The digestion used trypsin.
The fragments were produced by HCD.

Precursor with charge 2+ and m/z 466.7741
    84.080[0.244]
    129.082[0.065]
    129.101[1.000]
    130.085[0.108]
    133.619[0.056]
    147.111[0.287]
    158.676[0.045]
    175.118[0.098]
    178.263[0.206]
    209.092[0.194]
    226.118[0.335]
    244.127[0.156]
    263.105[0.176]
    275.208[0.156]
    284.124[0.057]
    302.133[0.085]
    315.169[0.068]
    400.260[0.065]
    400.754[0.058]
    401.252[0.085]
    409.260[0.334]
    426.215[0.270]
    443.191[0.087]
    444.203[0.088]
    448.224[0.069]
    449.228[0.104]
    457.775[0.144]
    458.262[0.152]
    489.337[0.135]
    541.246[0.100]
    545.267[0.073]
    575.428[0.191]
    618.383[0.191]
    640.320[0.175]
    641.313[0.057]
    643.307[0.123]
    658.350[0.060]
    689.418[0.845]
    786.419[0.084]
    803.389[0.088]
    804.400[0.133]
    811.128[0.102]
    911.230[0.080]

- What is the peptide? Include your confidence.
  DKAETLKK
Reliability: very high
Could also be: none found

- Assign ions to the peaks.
  84.080 -> K-17 immonium | 129.101 -> y1-18 | 130.085 -> y1-17 | 147.111 -> y1 | 226.118 -> b2-18 | 244.127 -> b2 | 275.208 -> y2 | 284.124 -> int(AET-18) | 302.133 -> int(AET) | 315.169 -> b3 | 400.260 -> y7-18^2 | 400.754 -> y7-17^2 | 409.260 -> y7^2 | 444.203 -> b4 | 457.775 -> prec-18^2 | 458.262 -> prec-17^2 | 489.337 -> y4 | 545.267 -> b5 | 618.383 -> y5 | 640.320 -> b6-18 | 641.313 -> b6-17 | 658.350 -> b6 | 689.418 -> y6

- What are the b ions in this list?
  b2, b3, b4, b5 and b6.

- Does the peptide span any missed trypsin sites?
  2 found, after K2 and K7.